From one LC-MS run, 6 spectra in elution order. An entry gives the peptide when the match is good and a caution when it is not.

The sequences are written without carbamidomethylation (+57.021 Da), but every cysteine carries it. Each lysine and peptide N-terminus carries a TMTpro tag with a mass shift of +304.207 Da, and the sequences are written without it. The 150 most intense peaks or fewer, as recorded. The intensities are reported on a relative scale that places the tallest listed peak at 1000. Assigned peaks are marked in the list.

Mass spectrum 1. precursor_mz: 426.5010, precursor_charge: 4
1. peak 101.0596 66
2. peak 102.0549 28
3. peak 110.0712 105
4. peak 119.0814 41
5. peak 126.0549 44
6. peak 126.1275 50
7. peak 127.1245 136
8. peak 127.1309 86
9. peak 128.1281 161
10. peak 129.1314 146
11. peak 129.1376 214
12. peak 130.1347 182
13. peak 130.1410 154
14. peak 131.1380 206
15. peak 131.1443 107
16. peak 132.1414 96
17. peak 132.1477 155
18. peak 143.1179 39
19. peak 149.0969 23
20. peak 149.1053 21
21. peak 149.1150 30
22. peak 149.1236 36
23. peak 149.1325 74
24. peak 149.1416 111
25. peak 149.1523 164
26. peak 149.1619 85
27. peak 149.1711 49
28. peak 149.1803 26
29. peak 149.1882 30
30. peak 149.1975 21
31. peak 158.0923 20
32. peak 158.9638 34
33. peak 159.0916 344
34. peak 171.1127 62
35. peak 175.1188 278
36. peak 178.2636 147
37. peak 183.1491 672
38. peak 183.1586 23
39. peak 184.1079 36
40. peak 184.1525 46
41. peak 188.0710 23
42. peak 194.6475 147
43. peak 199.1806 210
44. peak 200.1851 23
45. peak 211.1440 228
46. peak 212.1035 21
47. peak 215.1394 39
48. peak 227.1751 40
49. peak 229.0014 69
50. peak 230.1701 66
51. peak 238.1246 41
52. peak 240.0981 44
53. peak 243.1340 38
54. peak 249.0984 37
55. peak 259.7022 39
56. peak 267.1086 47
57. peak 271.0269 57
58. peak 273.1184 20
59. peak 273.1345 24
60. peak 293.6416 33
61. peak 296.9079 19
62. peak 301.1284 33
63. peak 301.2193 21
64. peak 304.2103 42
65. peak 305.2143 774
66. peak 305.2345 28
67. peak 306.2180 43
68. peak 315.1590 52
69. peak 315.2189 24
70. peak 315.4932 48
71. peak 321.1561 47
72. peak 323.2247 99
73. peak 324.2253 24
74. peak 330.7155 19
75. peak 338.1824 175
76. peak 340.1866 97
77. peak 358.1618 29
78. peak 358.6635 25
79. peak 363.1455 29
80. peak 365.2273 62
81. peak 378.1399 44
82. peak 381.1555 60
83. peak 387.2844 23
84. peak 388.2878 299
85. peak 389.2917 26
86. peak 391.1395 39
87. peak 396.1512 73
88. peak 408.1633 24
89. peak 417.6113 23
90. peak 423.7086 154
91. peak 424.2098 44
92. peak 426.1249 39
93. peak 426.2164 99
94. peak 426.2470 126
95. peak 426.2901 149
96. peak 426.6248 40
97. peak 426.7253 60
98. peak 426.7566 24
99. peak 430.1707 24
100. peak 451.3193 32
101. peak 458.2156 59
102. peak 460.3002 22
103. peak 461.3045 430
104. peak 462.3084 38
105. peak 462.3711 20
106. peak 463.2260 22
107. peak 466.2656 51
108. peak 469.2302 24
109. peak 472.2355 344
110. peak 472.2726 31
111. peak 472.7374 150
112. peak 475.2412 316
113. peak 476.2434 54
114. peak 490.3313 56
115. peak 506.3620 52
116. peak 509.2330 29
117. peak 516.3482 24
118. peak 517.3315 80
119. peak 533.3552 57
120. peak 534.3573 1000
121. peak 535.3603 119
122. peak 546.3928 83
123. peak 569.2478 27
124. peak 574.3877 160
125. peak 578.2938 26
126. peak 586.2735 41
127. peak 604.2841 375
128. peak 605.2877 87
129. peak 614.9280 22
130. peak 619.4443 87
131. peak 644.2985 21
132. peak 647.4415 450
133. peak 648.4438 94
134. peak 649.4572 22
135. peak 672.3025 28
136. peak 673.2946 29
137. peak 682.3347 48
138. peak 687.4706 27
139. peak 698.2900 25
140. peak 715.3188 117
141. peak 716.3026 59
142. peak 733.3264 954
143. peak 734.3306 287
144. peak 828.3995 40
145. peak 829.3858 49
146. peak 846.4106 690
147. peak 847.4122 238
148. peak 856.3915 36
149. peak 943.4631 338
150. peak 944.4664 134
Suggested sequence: no peptide assigned
Precursor neutral mass: 1701.975 Da

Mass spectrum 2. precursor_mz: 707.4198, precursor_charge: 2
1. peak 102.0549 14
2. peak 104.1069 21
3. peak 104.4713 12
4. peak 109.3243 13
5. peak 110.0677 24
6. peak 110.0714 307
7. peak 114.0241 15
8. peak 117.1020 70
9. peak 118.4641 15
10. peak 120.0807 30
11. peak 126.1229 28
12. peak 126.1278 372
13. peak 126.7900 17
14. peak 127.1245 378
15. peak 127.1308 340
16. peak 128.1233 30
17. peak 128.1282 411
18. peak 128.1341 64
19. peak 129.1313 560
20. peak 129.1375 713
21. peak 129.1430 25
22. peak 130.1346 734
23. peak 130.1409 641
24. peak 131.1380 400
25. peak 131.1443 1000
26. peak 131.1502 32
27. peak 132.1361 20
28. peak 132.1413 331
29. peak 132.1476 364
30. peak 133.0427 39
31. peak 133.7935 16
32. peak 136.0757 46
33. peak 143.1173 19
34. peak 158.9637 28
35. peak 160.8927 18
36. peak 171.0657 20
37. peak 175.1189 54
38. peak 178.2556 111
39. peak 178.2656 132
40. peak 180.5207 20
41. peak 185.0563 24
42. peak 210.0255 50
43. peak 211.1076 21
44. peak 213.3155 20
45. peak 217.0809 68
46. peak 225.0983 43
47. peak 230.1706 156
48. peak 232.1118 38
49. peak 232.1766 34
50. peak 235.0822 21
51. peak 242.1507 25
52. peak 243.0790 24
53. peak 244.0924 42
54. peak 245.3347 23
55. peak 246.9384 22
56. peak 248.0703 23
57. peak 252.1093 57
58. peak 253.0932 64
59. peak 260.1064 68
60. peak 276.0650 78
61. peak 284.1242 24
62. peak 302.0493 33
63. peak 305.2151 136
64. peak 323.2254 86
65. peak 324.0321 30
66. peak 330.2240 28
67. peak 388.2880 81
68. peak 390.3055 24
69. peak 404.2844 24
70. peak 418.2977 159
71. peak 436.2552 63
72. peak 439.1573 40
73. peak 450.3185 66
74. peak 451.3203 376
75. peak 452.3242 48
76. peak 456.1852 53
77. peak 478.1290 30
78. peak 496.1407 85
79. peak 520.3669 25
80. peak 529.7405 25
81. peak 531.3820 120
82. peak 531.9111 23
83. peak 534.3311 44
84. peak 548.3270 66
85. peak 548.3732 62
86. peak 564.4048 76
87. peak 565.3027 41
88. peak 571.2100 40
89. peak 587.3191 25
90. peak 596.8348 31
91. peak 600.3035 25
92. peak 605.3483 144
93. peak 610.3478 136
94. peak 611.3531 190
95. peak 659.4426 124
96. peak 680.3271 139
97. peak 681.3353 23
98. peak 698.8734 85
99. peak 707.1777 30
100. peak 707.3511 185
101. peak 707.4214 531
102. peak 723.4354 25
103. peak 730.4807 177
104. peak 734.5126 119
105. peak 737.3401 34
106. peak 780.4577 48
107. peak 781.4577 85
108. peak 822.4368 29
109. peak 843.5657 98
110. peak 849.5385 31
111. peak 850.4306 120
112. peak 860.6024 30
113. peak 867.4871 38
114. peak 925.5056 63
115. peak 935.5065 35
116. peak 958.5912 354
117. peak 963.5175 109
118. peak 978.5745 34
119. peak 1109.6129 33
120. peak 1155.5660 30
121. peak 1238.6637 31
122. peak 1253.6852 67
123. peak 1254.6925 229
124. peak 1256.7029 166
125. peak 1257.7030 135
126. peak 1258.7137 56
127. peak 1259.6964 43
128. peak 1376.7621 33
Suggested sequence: no confident match
Precursor neutral mass: 1412.825 Da

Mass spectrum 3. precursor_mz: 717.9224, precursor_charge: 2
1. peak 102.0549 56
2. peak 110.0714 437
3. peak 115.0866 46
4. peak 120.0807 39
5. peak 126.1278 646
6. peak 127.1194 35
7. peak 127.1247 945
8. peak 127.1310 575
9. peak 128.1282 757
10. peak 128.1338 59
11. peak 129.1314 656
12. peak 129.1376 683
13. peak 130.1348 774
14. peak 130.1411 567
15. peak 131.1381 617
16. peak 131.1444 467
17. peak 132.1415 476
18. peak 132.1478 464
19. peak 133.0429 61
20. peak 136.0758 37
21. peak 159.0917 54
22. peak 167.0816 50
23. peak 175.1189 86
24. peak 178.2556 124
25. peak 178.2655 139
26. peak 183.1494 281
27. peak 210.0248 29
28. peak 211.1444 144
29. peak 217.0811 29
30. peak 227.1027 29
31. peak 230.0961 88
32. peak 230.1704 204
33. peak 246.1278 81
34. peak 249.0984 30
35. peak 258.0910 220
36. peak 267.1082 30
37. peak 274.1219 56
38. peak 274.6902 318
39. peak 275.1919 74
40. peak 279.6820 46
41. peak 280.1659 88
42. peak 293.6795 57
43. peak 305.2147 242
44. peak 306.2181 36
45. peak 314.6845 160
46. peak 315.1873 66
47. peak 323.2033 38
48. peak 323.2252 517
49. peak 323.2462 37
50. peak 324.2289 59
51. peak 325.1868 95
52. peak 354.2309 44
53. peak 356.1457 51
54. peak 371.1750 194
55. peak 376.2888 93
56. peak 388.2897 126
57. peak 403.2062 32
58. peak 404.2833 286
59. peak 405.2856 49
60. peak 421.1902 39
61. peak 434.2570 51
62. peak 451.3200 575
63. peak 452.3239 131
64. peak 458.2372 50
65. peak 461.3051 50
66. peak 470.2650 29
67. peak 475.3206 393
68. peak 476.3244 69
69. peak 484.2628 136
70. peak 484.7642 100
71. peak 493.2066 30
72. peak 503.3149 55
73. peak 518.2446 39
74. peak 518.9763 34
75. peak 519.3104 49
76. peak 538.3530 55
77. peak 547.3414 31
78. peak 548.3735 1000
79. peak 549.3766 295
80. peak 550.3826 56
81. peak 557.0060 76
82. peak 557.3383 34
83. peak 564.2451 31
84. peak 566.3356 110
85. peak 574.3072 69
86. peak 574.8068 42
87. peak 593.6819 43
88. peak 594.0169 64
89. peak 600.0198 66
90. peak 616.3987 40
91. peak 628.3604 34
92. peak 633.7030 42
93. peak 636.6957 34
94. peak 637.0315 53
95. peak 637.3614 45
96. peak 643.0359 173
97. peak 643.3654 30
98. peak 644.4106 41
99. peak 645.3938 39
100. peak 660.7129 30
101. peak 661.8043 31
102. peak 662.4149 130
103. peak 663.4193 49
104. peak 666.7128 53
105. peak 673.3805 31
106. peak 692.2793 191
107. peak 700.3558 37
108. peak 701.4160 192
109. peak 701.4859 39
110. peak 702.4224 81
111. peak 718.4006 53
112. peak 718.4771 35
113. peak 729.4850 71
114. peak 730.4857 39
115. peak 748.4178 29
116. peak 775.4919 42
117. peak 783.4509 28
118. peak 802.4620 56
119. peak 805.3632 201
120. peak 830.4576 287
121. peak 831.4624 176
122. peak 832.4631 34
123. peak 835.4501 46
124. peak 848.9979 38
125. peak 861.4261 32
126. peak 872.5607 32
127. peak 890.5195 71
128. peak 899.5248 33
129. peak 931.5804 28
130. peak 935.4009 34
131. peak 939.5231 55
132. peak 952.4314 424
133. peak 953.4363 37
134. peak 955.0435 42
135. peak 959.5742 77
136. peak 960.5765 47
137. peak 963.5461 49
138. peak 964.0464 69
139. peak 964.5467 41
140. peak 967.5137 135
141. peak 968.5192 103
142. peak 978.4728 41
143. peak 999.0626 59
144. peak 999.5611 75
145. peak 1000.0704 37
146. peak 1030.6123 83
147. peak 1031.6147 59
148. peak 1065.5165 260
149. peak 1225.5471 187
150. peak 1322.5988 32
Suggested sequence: unidentified
Precursor neutral mass: 1433.830 Da

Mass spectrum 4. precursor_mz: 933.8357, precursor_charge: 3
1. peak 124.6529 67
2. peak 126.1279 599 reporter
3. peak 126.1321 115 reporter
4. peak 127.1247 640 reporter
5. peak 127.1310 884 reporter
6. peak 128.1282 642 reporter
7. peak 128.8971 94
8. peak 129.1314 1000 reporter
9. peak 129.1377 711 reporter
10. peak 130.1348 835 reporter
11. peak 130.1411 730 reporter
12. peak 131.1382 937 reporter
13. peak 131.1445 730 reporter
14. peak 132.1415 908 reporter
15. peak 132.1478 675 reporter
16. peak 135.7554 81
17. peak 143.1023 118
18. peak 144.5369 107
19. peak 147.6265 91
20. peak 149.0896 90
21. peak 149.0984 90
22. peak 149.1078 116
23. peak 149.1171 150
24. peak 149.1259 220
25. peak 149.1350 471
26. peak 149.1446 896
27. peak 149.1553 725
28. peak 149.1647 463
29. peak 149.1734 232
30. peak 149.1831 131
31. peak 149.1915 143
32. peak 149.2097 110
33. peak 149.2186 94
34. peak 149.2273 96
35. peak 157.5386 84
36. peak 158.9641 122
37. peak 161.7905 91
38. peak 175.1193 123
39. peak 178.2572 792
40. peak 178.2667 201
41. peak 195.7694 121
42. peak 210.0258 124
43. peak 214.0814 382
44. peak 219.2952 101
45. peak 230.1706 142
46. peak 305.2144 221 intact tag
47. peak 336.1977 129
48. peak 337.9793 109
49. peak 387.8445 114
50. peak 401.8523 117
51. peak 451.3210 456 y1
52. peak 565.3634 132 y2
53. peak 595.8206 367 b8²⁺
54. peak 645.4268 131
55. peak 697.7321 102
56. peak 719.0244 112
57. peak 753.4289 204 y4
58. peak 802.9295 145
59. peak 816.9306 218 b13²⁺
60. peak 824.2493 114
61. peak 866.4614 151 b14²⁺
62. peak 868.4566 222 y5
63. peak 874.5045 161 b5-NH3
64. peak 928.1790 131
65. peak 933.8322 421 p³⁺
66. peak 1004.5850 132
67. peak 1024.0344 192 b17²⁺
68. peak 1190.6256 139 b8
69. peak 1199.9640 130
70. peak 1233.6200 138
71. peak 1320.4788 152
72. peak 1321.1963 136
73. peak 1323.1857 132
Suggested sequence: ETLSRPSDGLSNAVSLDGMNK
Chance of being right: 90%
Also possible: none
Molecular formula: C105[13C]14H201N29[15N]4O41S
From protein: Sestrin 1 (Sesn1, E9PXR3)
Residues: 44-64
Species: Mus musculus
Precursor neutral mass: 2798.485 Da
Stretches of unproven order: E1-D8, G9-A13, S15-L16, G18-M19

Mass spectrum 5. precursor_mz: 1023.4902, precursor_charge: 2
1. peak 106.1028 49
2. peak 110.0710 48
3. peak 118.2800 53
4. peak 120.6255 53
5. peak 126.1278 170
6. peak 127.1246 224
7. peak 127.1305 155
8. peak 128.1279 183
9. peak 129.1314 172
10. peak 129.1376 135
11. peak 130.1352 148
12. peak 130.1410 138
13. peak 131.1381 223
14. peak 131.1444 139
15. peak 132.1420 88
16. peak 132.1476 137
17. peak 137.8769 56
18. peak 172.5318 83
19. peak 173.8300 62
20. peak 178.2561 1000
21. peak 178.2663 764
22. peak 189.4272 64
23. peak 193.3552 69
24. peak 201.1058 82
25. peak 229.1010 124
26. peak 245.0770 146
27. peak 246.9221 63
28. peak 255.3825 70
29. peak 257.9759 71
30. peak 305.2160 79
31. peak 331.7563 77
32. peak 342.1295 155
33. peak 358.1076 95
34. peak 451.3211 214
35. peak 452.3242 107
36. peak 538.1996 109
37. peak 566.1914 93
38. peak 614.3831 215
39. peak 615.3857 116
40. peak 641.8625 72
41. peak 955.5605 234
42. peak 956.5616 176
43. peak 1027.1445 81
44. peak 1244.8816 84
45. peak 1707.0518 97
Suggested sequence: none found
Precursor neutral mass: 2044.966 Da

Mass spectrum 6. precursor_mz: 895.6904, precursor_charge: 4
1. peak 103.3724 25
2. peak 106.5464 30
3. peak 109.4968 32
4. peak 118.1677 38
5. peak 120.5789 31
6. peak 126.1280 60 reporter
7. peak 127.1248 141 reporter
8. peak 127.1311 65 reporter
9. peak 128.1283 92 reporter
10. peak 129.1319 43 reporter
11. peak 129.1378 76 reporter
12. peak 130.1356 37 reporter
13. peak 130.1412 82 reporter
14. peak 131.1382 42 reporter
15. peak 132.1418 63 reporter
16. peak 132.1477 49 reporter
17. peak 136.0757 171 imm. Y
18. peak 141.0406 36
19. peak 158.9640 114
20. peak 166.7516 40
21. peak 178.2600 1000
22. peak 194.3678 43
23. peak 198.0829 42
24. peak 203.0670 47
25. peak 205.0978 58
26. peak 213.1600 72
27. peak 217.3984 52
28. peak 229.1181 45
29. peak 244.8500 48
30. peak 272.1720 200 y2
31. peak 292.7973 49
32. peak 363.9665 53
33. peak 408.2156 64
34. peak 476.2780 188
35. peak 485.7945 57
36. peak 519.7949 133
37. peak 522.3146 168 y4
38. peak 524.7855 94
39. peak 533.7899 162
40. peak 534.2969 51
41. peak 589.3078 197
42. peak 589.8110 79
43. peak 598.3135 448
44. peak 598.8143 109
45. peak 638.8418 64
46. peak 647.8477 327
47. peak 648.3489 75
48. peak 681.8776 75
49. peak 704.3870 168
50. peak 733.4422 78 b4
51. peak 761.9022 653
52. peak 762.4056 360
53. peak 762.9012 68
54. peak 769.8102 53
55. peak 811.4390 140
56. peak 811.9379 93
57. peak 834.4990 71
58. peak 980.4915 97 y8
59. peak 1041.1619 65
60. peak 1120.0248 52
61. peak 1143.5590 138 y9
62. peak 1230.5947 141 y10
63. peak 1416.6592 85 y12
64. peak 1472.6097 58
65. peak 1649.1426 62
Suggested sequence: SLIDM[Oxidation]YSEVLDVLSDYDASYNTQDHLPR
Chance of being right: 85%
Also possible: none
Molecular formula: C150[13C]7H240N36[15N]2O55S
Precursor neutral mass: 3578.732 Da
Stretches of unproven order: S1-D4, M5-Y16, D17-A18, N21-D24, H25-L26, P27-R28

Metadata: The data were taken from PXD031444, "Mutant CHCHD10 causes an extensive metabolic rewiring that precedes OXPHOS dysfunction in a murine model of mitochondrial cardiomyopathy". Organism: Mus musculus. Cleaved with trypsin. Instrument: Orbitrap Fusion Lumos (fragmentation by HCD).